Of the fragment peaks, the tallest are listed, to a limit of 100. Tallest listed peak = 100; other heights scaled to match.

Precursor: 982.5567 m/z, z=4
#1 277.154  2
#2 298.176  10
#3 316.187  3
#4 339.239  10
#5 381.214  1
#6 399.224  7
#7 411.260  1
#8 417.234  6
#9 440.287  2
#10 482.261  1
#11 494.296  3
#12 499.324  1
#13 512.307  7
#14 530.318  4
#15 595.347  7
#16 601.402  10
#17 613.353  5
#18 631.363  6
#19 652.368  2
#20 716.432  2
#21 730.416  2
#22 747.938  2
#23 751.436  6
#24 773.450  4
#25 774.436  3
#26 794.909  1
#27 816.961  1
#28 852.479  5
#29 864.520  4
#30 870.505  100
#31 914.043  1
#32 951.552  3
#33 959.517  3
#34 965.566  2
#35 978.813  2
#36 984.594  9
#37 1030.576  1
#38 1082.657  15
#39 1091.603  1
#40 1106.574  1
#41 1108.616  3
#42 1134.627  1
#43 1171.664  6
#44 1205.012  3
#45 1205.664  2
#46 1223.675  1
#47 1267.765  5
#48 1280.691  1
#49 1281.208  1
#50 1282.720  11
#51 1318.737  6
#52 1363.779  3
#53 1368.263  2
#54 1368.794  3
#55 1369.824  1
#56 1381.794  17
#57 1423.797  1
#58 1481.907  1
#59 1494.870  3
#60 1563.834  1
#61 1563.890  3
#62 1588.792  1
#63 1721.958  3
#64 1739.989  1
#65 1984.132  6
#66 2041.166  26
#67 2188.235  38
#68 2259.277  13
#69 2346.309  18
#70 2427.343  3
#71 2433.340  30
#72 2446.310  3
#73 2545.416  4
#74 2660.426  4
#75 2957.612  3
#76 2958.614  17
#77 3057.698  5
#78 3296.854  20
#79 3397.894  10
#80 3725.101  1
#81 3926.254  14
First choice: TTLTLTPLKPTDVLSSAFGGTTKDITGKVLPGDIISIR (prob. 0.99)
PTMs: none | Theoretical neutral mass: 3926.1980 Da | Precursor mass error: -0.1 ppm | Explained intensity: 79% | Bond coverage: 21 of 37 | Precursor neutral mass: 3926.198 Da | Order not fixed by the main ion series: P7-K9, P10-D12, G20-D24, I25-T26, G27-K28, V29-L30, I34-R38
Annotation: y8+ at 870.51, y21+ at 2188.24, y24+ at 2433.34, y20+ at 2041.17, y32+ at 3296.85, y23+ at 2346.31, y29+ at 2958.61, b13+ at 1381.79, y10+ at 1082.66, y22+ at 2259.28, b12+ at 1282.72, b3-H2O+ at 298.18, y33+ at 3397.89, y5+ at 601.40, internal PLK at 339.24, b4-H2O+ at 399.22, b5-H2O+ at 512.31, b4+ at 417.23, b6+ at 631.36, y19+ at 1984.13, b6-H2O+ at 613.35, b30+ at 3057.70, y12+ at 1267.77, b5+ at 530.32, y7+ at 773.45, b26+ at 2660.43, b14+ at 1494.87, b15-H2O+ at 1563.89, b24+ at 2446.31, b13-H2O+ at 1363.78, b3+ at 316.19, b17-H2O+ at 1721.96, internal PLKPTD at 652.37, y9-H2O+ at 965.57, b14++ at 747.94, internal TPLK at 440.29, y6+ at 716.43, y14+ at 1481.91, y36+ at 3725.10, b17+ at 1739.99, b24++ at 1223.68

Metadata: Organism(s): Nitrososphaera viennensis EN76. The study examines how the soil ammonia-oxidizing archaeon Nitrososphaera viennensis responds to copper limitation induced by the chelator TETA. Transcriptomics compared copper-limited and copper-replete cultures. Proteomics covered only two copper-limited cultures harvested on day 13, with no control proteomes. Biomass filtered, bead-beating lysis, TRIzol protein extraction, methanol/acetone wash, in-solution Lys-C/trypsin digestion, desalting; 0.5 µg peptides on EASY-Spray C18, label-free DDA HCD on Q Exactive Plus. Proteins were cut into peptides with trypsin. The data come from Q Exactive Plus. Where isotope peaks gave a fragment's charge, it was converted to its singly charged m/z.